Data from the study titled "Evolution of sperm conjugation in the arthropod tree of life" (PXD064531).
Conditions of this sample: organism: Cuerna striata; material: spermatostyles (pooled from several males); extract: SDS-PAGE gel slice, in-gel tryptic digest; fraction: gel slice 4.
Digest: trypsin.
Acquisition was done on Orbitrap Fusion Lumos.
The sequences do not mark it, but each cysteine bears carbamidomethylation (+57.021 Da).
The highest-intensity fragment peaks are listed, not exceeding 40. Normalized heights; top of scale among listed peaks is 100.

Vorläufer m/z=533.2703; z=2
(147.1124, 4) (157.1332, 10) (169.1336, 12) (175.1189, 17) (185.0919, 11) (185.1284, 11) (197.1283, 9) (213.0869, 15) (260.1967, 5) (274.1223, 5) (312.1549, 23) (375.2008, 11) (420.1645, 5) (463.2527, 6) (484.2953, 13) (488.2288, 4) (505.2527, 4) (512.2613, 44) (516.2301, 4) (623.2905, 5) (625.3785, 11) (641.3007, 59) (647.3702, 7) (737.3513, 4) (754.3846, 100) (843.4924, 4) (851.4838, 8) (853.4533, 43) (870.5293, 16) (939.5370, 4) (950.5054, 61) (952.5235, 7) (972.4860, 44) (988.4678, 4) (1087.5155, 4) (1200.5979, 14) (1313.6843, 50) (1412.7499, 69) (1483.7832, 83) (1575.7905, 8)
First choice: DPVIEHAER - 0.99
Molecular formula: C45H72N14O16
Error: +0.9 ppm
Share of listed intensity explained: 51%
Bond coverage: 7 of 8
Specificity: one end was not made by the enzyme
Ions assigned: int. PV-CO = 169.1336, y1 = 175.1189, a2 = 185.0919, int. PV = 197.1283, b2 = 213.0869, b3 = 312.1549, y3 = 375.2008, y4 = 512.2613, y5-H2O = 623.2905, y5 = 641.3007, y6-NH3 = 737.3513, y6 = 754.3846, y7 = 853.4533, y8 = 950.5054